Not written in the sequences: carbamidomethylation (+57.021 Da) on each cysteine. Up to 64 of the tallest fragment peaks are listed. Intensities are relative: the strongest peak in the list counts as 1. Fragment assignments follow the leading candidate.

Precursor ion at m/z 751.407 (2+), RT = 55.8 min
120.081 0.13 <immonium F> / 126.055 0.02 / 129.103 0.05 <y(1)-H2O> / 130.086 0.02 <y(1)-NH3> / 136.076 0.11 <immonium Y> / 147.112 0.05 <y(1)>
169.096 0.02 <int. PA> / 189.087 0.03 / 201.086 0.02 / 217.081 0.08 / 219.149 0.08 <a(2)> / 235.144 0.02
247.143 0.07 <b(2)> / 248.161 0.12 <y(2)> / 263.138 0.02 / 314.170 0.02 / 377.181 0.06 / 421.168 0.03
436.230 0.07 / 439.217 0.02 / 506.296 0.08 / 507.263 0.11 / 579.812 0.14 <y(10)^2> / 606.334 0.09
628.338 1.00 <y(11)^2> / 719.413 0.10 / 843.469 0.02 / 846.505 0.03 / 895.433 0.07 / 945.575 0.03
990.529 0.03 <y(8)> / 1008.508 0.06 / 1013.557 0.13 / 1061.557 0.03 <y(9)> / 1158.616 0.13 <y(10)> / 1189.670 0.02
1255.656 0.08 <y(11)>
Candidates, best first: {"VFPPAFYFTAITK": 0.99}
Modified residues: none | Chemical formula: C77H108N14O17 | Theoretical neutral mass: 1500.8017 Da | Explained intensity: 65% | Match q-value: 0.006 | Residues whose order the peaks leave open: V1-F2, F6-I11
Apparently also in the isolation window: DGCLNFIEENDEVLVAGFGR [z=3] - y(4) 436.230 | y(5) 507.263 | y(6) 606.334 | y(7) 719.413

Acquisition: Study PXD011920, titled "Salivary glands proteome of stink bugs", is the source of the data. Experimental condition: material: salivary glands (mature females); extract: soluble protein, trypsin digest. The peptides come from proteins digested with trypsin. Instrument for these spectra: Q Exactive Plus.